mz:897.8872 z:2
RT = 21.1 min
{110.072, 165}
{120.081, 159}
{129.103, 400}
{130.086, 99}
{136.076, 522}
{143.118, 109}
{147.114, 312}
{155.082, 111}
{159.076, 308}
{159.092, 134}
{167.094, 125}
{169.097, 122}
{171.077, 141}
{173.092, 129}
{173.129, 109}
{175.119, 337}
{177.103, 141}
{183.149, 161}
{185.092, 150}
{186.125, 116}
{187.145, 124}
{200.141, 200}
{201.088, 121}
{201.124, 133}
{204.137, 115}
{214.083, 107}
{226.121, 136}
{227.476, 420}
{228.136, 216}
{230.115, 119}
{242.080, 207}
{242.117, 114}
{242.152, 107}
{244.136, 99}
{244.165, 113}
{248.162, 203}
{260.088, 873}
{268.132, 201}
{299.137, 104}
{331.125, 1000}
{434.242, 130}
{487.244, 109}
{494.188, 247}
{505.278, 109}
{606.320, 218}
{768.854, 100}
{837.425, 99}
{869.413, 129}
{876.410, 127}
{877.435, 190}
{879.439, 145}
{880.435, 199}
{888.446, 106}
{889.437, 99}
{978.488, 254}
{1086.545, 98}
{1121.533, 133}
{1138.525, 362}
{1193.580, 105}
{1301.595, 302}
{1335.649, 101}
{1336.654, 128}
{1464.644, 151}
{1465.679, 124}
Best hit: [+57.0215]-SDAYYC[+57.0215]TGDVTAWTK - tentative, 55%; or SD[+57.0215]AYYC[+57.0215]TGDVTAWTK - speculative, 20%
Peak identities, assuming the first:
129.103: y1-H2O
130.086: y1-NH3
136.076: imm. Y
147.114: y1
155.082: int. TA-H2O
159.076: int. TG
159.092: imm. W
173.092: int. TA
173.129: int. VT-CO
201.124: int. VT
242.080: b2-H2O
248.162: y2
260.088: b2
331.125: b3
434.242: y3
494.188: b4
505.278: y4
606.320: y5
877.435: y8
978.488: y9
1138.525: y10
1301.595: y11
1464.644: y12

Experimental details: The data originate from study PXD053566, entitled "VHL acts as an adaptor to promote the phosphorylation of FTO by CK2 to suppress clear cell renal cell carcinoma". This one is from Homo sapiens. The study asks how loss of the VHL E3 ligase drives clear cell renal cell carcinoma, and proposes that VHL binds the m6A demethylase FTO and acts as an adaptor for CK2 phosphorylation of FTO. Two proteomics runs are deposited, likely from interaction or phosphorylation analysis of cultured cells. The digest was prepared with trypsin. Spectra were recorded on Q Exactive HF using HCD fragmentation.